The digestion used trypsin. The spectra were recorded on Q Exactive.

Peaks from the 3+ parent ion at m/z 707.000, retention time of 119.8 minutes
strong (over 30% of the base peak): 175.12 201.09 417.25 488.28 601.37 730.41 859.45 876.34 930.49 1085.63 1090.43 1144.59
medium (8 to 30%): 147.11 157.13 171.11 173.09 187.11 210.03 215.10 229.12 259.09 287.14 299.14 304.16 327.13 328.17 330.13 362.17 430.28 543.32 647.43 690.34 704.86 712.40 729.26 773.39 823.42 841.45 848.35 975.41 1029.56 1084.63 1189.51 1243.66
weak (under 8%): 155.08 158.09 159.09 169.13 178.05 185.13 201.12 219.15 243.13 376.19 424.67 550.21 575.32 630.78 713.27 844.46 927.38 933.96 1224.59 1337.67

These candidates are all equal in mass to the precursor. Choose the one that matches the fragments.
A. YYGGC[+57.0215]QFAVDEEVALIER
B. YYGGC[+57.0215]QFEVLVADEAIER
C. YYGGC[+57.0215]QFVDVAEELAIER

C
b and y ions with a match: 8 for A, 8 for B and 17 for C.

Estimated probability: 0.99
Fragment assignments:
* 157.13 = int. LA-CO
* 158.09 = y1-NH3
* 171.11 = int. VA
* 173.09 = int. AE-CO
* 175.12 = y1
* 185.13 = int. LA
* 187.11 = int. VD-CO
* 201.09 = int. AE
* 215.10 = int. VD
* 243.13 = int. EL
* 259.09 = int. EE
* 287.14 = y2-NH3
* 299.14 = a2
* 304.16 = y2
* 327.13 = b2
* 330.13 = int. AEE
* 362.17 = int. FVD
* 417.25 = y3
* 488.28 = y4
* 601.37 = y5
* 712.40 = y6-H2O
* 729.26 = b6
* 730.41 = y6
* 841.45 = y7-H2O
* 859.45 = y7
* 876.34 = b7
* 930.49 = y8
* 975.41 = b8
* 1029.56 = y9
* 1090.43 = b9
* 1144.59 = y10
* 1189.51 = b10
* 1243.66 = y11